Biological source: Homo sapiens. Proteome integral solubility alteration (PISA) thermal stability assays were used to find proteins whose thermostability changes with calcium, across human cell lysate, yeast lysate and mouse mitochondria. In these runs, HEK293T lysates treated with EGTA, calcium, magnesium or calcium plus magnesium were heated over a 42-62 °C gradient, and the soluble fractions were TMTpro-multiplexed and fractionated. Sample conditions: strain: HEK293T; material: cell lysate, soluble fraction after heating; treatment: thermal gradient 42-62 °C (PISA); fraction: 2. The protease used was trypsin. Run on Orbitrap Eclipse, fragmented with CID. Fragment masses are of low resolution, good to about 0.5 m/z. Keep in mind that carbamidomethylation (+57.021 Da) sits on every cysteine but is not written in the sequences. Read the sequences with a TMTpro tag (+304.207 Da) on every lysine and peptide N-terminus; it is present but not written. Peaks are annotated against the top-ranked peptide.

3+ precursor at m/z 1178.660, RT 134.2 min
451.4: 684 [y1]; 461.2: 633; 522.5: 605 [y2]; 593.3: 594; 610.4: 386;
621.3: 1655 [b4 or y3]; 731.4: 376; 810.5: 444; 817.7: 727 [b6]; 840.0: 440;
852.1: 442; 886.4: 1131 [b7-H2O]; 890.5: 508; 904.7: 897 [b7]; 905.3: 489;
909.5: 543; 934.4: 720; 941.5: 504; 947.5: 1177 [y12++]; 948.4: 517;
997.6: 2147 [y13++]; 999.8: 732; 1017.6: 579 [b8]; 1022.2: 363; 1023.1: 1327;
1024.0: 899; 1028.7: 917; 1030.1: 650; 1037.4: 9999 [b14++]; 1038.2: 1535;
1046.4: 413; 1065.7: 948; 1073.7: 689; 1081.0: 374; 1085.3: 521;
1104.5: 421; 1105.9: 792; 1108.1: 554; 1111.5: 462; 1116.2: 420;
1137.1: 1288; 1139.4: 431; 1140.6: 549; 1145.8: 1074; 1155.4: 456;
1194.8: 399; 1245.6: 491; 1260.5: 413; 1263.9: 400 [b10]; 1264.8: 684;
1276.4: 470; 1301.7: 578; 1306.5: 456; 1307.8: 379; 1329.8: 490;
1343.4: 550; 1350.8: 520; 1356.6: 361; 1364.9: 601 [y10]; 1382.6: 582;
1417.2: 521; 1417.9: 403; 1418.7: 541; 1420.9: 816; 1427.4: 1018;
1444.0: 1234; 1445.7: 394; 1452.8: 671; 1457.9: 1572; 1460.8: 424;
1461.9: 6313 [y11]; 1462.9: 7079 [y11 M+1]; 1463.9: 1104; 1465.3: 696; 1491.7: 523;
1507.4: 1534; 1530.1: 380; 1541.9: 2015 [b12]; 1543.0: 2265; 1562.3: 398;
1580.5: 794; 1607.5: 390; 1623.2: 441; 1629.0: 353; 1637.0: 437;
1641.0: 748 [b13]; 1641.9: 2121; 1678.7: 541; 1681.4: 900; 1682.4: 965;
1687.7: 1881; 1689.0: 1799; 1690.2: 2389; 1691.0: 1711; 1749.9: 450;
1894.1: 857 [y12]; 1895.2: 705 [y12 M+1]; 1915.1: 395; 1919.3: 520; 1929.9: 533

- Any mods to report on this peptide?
  No, none.

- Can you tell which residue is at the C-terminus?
  K (lysine).

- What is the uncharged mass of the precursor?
  Using (m/z − 1.00728) × 3, the mass is 3532.958 Da.

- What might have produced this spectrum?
  ATGSPVSIFVYDVKPGAEEQTQVAK
Probability: 99%

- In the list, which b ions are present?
  b6, b7, b8, b10, b12, b13 and b14.

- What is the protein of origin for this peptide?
  N-terminal kinase-like protein (SCYL1, Q96KG9), residues 38 to 62.

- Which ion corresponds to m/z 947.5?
  At m/z 947.5 the ion is y12++, which denotes the last 12 residues (KPGAEEQTQVAK), charge 2+.